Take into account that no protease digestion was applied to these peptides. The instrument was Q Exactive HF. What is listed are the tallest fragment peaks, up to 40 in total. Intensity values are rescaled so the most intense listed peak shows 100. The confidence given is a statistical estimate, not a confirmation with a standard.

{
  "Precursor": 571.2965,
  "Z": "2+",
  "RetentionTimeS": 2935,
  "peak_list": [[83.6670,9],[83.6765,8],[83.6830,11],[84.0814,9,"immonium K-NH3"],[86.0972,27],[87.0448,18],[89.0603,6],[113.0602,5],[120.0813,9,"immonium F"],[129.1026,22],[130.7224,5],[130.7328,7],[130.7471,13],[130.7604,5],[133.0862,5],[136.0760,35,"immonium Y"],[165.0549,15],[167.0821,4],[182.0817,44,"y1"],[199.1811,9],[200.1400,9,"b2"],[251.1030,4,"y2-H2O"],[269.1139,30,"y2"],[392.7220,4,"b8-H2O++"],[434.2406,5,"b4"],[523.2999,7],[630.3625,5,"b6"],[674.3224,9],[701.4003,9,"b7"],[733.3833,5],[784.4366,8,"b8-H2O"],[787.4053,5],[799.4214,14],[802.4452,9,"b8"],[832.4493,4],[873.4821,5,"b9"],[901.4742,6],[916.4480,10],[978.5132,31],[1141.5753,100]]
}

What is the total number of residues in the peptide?
Residue count: 11.

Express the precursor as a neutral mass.
1140.578 Da, obtained as 2 × (m/z − 1.00728).

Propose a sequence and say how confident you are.
AKFSPVATASY
ID confidence: 0.99